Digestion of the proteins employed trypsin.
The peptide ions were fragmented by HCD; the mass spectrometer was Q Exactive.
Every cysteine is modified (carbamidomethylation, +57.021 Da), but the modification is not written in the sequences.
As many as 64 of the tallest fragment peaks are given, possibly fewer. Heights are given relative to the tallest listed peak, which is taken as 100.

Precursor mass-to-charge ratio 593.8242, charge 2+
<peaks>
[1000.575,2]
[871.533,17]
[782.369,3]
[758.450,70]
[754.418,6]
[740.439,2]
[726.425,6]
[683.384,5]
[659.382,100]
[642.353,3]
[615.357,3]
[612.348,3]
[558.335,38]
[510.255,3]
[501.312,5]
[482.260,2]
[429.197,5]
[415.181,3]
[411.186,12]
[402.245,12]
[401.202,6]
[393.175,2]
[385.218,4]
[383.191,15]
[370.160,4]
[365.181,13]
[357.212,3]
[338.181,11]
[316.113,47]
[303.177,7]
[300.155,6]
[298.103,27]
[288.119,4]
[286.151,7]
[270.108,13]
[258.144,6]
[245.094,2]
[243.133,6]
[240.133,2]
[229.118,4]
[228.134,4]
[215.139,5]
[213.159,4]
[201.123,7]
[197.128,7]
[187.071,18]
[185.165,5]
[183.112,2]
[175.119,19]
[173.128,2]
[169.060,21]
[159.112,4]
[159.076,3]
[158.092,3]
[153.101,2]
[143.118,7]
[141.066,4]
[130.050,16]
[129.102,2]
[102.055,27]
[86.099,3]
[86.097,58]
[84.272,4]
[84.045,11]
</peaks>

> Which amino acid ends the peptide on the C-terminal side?
That is arginine (R).

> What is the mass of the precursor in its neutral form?
1185.634 Da; that is (m/z − 1.00728) times 2.

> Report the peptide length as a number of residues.
11 residues in total.

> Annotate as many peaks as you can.
175.119,y1+ +R
303.177,y2+ +Q
402.245,y3+ +V
501.312,y4+ +V
558.335,y5+ +G
659.382,y6+ +T
758.450,y7+ +V
871.533,y8+ +I
1000.575,y9+ +E
187.071,b2+ +EG
316.113,b3+ +E
429.197,b4+ +I
158.092,y1-NH3+
286.151,y2-NH3+
385.218,y3-NH3+
642.353,y6-NH3+
740.439,y7-H2O+
169.060,b2-H2O+
298.103,b3-H2O+
411.186,b4-H2O+
510.255,b5-H2O+
102.055,a1+
159.076,a2+
288.119,a3+
401.202,a4+
173.128,internal VT-CO
183.112,internal VT-H2O
185.165,internal IV-CO
201.123,internal VT
213.159,internal IV
215.139,internal EI-CO
228.134,internal VQ
240.133,internal VTG-H2O
243.133,internal EI
258.144,internal VTG
300.155,internal GEI
357.212,internal VTGV
84.045,immonium E-H2O
86.097,immonium L/I

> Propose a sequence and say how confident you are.
- EGEIVTGVVQR: 0.99

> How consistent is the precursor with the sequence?
Error in ppm: -1.3 (calculated m/z 593.8250).

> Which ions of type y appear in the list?
y1, y2, y3, y4, y5, y6, y7, y8 and y9.